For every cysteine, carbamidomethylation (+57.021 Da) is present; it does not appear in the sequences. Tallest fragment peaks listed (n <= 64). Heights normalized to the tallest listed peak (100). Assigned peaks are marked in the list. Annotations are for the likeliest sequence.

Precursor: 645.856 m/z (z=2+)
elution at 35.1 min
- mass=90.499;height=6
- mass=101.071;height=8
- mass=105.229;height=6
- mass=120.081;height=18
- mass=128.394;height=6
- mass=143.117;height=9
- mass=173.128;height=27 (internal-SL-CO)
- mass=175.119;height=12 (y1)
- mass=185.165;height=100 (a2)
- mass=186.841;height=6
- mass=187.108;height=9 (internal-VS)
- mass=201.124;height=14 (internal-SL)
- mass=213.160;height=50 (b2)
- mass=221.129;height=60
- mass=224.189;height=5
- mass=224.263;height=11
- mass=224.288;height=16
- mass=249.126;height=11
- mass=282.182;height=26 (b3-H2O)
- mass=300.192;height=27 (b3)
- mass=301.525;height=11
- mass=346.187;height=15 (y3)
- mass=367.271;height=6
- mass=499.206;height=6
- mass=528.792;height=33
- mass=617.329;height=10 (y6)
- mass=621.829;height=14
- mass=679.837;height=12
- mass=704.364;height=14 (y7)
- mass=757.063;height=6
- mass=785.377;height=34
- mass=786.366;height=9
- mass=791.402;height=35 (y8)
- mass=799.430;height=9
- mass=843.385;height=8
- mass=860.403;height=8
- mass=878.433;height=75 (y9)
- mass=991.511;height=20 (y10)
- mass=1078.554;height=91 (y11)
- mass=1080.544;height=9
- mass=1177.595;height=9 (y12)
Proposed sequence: IVSLSSSSALGNR
Estimated confidence: 99%
Mods: none
Bond coverage: 9 of 12
From protein: 3-oxoacyl-ACP reductase FabG (fabG, A0ABY6I1U7)
Residues: 137-149
Protein's organism: Streptomyces peucetius
Measured neutral mass: 1289.697 Da
Order taken from the database: S8-L10, G11-N12

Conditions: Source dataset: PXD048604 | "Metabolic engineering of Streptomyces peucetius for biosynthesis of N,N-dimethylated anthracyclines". The sample was prepared from Streptomyces peucetius subsp. caesius. Proteolysis: trypsin. Fragmentation: HCD; instrument: Q Exactive HF.